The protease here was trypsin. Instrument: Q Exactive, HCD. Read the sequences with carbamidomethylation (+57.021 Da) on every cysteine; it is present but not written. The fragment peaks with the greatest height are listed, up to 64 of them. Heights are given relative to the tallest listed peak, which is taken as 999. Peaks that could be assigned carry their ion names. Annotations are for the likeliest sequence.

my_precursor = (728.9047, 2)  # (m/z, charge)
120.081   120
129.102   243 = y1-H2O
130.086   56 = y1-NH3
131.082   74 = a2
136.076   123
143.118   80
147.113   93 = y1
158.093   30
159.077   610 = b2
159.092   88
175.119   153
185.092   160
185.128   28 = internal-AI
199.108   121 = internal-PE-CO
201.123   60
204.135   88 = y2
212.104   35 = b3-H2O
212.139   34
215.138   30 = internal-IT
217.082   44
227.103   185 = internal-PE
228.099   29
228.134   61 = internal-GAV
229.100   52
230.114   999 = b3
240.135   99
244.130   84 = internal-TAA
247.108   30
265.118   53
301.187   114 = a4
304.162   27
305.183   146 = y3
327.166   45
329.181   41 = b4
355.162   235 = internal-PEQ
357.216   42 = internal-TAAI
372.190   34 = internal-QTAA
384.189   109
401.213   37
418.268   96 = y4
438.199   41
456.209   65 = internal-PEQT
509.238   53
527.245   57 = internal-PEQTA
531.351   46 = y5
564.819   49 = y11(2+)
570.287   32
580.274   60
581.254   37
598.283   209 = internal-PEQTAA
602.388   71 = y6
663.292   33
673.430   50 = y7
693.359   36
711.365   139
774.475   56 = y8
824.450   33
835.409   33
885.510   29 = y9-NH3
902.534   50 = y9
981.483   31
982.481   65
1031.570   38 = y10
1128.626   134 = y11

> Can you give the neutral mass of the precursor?
A neutral mass of 1455.795 Da follows from (m/z − 1.00728) × 2.

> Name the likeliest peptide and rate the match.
{"TGAVPEQTAAIITGK": 0.99}

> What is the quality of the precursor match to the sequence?
m/z (calc) = 728.9039; error = +1.1 ppm.

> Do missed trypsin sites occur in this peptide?
The peptide contains none.